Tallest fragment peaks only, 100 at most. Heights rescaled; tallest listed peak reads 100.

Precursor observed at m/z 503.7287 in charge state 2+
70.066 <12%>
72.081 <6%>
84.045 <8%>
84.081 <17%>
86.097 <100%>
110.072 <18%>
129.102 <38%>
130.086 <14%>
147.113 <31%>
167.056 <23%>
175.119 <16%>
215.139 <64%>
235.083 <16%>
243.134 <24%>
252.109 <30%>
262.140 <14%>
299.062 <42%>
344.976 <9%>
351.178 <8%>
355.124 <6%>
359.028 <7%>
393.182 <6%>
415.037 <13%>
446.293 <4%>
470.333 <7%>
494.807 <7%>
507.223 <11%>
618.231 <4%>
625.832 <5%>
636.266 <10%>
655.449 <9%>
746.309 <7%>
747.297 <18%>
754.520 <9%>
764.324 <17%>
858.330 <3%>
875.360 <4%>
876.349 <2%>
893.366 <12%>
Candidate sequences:
1. LEQENMDK - confident
Calculated mass: 1005.4437 Da
Error: -0.9 ppm
Explained intensity: 61%
Bonds covered: 7 of 7
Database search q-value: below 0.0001
Source protein: Zinc finger CCCH domain-containing protein 13 (Zc3h13, E9Q784)
Ions assigned:
imm(E-H2O)	84.045
imm(K-NH3)	84.081
imm(L/I)	86.097
y1-H2O	129.102
y1-NH3	130.086
y1	147.113
a2	215.139
b2	243.134
y2	262.140
y3	393.182
y4	507.223
y5	636.266
y6-H2O	746.309
y6-NH3	747.297
y6	764.324
y7-H2O	875.360
y7	893.366
Probably mixed in: NHVGKPLLK (2+), giving b2 252.109, b3 351.178, y4 470.333, y6 655.449, y7 754.520

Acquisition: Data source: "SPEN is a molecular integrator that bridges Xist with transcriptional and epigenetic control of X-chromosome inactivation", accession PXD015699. Species of origin: Mus musculus. The study asks how the Xist-binding protein SPEN mediates gene silencing during X-chromosome loss of activity in mouse embryos and embryonic stem cells. Proteomics after GFP-trap pull-down from nuclear extracts was used to identify protein partners of SPEN's SPOC domain. Sample details: material: nuclear extract; extract: GFP-trap immunoprecipitate. The proteins had been digested by trypsin. The peptide ions were fragmented by HCD; the mass spectrometer was Q Exactive HF-X.